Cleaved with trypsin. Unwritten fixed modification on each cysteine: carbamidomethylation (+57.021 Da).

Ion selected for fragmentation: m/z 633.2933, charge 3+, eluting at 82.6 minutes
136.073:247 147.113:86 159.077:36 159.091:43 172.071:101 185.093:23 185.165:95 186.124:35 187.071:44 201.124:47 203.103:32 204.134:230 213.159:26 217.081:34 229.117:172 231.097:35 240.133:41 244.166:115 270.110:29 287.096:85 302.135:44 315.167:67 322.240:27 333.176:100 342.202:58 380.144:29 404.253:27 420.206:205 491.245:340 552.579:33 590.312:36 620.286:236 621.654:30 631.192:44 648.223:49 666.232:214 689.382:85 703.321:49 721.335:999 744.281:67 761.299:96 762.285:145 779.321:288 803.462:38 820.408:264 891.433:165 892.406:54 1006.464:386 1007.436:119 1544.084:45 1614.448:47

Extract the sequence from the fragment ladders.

Converting the precursor at m/z 633.2933 (3+) to neutral mass gives 1896.858 Da.

With water plus a proton (19.018) as the starting point, the y ladder from the C-terminus reads:
y1 147.113: +128.095 = K
y2 204.134: +57.021 = G
y3 333.176: +129.042 = E
y4 420.206: +87.030 = S
y5 491.245: +71.039 = A
y6 620.286: +129.041 = E
y7 721.335: +101.049 = T
y8 820.408: +99.073 = V
y9 891.433: +71.025 = A
y10 1006.464: +115.031 = D
From the end of the y ladder to the whole peptide (MH+): 891.40 = a gap, left open

b ions, from the N-terminus, starting at a proton (1.007):
b2 172.071: +171.064 = tentatively G + N, order unknown
b3 287.096: +115.025 = D
b ion 666.232: +379.136 = a gap, left open
b ion 779.321: +113.089 = L/I
b ion 892.406: +113.085 = L/I
b ion 1007.436: +115.030 = D

So far the sequence reads {171.064}D{379.136}LLDAVTEASEGK, with masses in place of the unread parts. Leu and Ile weigh the same, so both are written L.

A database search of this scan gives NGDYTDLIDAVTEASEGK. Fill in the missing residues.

NG accounts for the 171.064 gap (calc. 171.064).
YTD accounts for the 379.136 gap (calc. 379.138).
The peptide's calculated mass is 1896.859 Da.

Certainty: firm, 99%
Matched peaks: 147.113 [y1]; 159.077 [internal AS]; 172.071 [b2]; 186.124 [y2-H2O]; 187.071 [internal DA]; 201.124 [internal VT]; 203.103 [internal TE-CO]; 204.134 [y2]; 217.081 [internal TD]; 229.117 [internal DL]; 231.097 [internal TE]; 287.096 [b3]; 302.135 [y6-NH3^2]; 315.167 [y3-H2O]; 333.176 [y3]; 342.202 [internal DLI]; 380.144 [internal DYT]; 420.206 [y4]; 491.245 [y5]; 620.286 [y6]; 648.223 [b6-H2O]; 666.232 [b6]; 703.321 [y7-H2O]; 721.335 [y7]; 761.299 [b7-H2O]; 762.285 [b7-NH3]; 779.321 [b7]; 820.408 [y8]; 891.433 [y9]; 892.406 [b8]; 1006.464 [y10]; 1007.436 [b9]